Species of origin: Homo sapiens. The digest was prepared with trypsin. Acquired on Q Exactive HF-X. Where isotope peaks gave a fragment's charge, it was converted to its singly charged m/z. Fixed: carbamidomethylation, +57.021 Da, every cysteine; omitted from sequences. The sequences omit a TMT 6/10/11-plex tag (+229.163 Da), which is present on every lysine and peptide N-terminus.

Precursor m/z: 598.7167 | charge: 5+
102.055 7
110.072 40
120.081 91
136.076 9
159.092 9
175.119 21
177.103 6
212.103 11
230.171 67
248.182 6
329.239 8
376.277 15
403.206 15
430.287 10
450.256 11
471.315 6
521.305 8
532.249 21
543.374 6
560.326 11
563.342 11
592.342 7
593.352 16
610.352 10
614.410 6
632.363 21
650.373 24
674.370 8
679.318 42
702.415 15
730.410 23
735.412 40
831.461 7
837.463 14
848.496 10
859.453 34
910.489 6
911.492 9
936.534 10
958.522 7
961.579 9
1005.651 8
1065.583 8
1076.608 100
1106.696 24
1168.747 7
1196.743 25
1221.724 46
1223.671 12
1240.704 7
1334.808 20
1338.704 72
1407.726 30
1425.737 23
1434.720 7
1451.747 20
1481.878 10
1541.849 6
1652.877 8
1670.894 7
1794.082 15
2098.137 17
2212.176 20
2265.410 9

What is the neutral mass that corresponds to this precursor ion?
With 1.00728 as the proton mass, (m/z − 1.00728) × 5 = 2988.547 Da.

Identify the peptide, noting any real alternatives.
HRPDLLDFDSLSKDNVFENNR
Assignment confidence: 99%

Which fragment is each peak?
1076.608 b7; 120.081 F immonium; 1338.704 b9; 230.171 tag ion; 679.318 y5; 110.072 H immonium; 735.412 b4; 1407.726 b10-H2O; 1425.737 b10; 175.119 y1; 532.249 y4; 2212.176 b15; 1451.747 y10; 2098.137 b14; 403.206 y3; 1223.671 b8; 560.326 SKD internal; 848.496 b5; 961.579 b6; 674.370 SKDN internal; 1434.720 y10-NH3; 102.055 E immonium

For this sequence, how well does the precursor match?
The computed m/z is 598.7165; the error is therefore +0.4 ppm.

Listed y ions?
y1, y3, y4, y5 and y10.